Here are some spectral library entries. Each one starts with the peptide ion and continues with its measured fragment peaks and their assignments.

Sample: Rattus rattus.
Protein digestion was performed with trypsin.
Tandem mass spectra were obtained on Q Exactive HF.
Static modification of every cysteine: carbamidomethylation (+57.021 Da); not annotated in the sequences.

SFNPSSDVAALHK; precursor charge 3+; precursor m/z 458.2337
{207.11, 100} <a2>
{120.08, 48} <imm(F)>
{110.07, 41} <imm(H)>
{284.17, 25} <y2>
{129.10, 17} <y1-H2O>
{539.33, 15} <y5>
{266.16, 14} <y2-H2O>
{162.09, 13}
{235.11, 13} <b2>
{157.10, 11} <int(PS-CO)>
{387.15, 10} <int(PSSD)>
{927.49, 9} <y9>
{195.08, 8}
{468.29, 8} <y4>
{251.15, 8} <int(LH)>
{397.26, 8} <y3>
{147.11, 7} <y1>
{840.45, 7} <y8>
{156.08, 7}
{144.08, 7}
{136.08, 7}
{185.09, 7} <int(PS)>
{130.09, 6} <y1-NH3>
{212.10, 5} <int(NP)>
{638.40, 5} <y6>
{512.77, 5} <y10 2+>
{262.12, 4} <int(FN)>
{254.11, 4} <int(PSS-H2O)>
{322.19, 4} <int(ALH)>
{753.43, 4} <y7>
{167.08, 4} <int(PS-H2O)>
{369.14, 4}
{282.11, 3}
{393.22, 3} <int(AALH)>
{175.12, 3}
{365.23, 3}
{102.06, 3}
{264.10, 3}
{265.08, 3}
{187.11, 3}
{209.10, 2}
{184.11, 2} <int(NP-CO)>
{203.07, 2} <int(SD)>
{234.12, 2} <int(FN-CO)>
{407.12, 2}
{531.24, 2}
{467.14, 2}
{139.09, 2}
{175.07, 2} <int(SS)>
{909.47, 2}
{290.10, 2} <int(SSD)>
{781.38, 2}
{217.10, 2} <b2-H2O>
{272.12, 2} <int(PSS)>
{272.09, 2} <int(SSD-H2O)>
{166.06, 2}
{486.22, 2}
{201.12, 2}
{444.20, 2}
{223.15, 2} <int(LH-CO)>
{103.05, 2}
{115.09, 2}
{236.10, 2}
{411.23, 2}
Certainty: 99%

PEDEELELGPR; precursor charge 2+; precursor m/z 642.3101
{97.24, 100}
{1057.51, 73} <y9>
{288.20, 53}
{129.10, 53}
{442.28, 49} <y4>
{199.11, 48} <a2>
{342.13, 45} <b3>
{813.45, 37} <y7>
{227.10, 37} <b2>
{175.12, 37} <y1>
{942.48, 36} <y8>
{238.22, 35}
{171.11, 33} <int(LG)>
{397.06, 31}
{89.49, 29}
{159.80, 28}
Certainty: 99%